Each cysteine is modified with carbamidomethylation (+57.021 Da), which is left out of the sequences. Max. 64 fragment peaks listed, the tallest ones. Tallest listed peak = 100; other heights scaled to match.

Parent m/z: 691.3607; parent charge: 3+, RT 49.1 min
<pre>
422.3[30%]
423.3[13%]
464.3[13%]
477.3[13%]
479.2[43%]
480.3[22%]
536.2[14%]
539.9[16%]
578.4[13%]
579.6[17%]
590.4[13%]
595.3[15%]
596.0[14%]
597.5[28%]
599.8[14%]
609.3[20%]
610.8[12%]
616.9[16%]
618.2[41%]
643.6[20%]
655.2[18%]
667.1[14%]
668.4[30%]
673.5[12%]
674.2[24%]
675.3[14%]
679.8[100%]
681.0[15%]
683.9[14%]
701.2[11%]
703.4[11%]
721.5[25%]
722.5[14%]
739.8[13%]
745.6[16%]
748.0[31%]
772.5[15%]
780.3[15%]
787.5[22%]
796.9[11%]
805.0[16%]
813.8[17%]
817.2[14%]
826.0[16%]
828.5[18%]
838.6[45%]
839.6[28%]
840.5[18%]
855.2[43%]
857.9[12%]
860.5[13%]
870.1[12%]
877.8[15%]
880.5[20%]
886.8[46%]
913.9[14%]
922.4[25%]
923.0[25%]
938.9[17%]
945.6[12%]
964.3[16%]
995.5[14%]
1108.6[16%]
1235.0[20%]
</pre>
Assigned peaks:
* 422.3 = y4
* 464.3 = b5
* 479.2 = y5
* 539.9 = b12++
* 578.4 = y6
* 590.4 = y12++
* 618.2 = b14++
* 673.5 = y7-H2O
* 703.4 = b8-H2O
* 721.5 = b8
* 722.5 = b8 13C
* 748.0 = b16++
* 805.0 = y17++
* 826.0 = b18++
* 838.6 = y8
* 839.6 = y8 13C
* 886.8 = y18++
* 922.4 = y19++
* 1108.6 = y11
Best match: GATAYSAVTAANGVFLVGSSTK, probability 0.90
Mods: none
Theoretical neutral mass: 2071.0586 Da
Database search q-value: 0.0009
Order not fixed by the main ion series: G1-T3, S6-V8, T9-A10, G13-V14, F15-L16, S19-K22

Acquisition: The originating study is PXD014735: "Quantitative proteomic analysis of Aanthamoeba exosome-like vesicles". The sample was prepared from Acanthamoeba castellanii. Conditions of this sample: strain: ATCC 30010; material: extracellular vesicles from culture supernatant; medium: PYG medium (proteose peptone yeast extract glucose); extract: exosome-like vesicle protein, trypsin digest, desalted. The sample was digested using trypsin. These are CID spectra acquired on LTQ Orbitrap. Low-resolution MS/MS; allow 0.5 m/z on fragment masses.